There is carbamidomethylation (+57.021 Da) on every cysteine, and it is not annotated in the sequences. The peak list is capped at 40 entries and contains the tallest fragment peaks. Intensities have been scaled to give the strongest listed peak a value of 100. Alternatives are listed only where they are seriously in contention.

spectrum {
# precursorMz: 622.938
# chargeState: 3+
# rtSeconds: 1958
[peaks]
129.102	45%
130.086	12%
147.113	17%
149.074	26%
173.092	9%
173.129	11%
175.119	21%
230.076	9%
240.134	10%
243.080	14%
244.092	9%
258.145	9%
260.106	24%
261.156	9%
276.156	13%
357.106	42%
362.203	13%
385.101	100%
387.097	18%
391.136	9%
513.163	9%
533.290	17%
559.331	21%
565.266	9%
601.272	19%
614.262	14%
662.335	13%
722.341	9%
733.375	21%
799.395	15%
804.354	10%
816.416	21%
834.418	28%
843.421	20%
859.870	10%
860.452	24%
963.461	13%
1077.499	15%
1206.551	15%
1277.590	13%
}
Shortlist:
#1 MQNDTAENETAEKEEK: 99%
PTMs: none | Formula: C73H119N21O34S | Monoisotopic mass: 1865.7949 Da | Explained intensity: 42% | Cleavages seen: 11 of 15 | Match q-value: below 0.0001
Fragment matches:
129.10: y1-H2O
834.42: y7
260.11: b2
733.38: y6
816.42: y7-H2O
533.29: y4
147.11: y1
1077.50: y9
1206.55: y10
243.08: b2-NH3
276.16: y2
963.46: y8
662.34: y5
1277.59: y11
130.09: y1-NH3
804.35: y14(2+)
859.87: y15-NH3(2+)
258.15: y2-H2O

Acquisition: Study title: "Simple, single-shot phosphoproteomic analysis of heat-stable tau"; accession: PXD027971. Species listed for the study: Macaca mulatta and Rattus norvegicus. Recorded for this sample: material: dorsolateral prefrontal cortex; time: 19.5 years of age; age group: aged, low tau phosphorylation; extract: heat-stable fraction, total lysate (unenriched). Proteolysis was carried out with trypsin. Source instrument: Q Exactive.